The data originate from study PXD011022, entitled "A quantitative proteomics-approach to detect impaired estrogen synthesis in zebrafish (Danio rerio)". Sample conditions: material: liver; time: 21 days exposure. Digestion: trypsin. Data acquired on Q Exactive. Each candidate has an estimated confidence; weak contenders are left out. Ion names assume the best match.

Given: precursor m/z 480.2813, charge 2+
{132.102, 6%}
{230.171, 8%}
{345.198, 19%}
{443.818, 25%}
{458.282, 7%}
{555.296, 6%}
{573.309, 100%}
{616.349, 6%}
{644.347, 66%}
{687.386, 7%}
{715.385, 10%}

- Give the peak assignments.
  573.309 = b3 | 644.347 = b4 | 345.198 = b1 | 715.385 = b5 | 230.171 = whole tag | 687.386 = a5 | 458.282 = b2 | 132.102 = y1 | 616.349 = a4 | 555.296 = b3-H2O

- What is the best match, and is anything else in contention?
  (tmt)-DLDAAIL
Confidence in the match: 0.99

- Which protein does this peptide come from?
  Malate dehydrogenase (mdh1ab, A0AB13A3G5), residues 80 to 86 (shared; other genes: 1).

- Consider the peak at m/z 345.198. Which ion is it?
  At m/z 345.198: b1, corresponding to the first residue (D), charge 1+.

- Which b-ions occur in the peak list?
  b1, b2, b3, b4 and b5.

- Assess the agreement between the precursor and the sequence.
  Since the calculated m/z is 480.2842, the error works out to -6.0 ppm.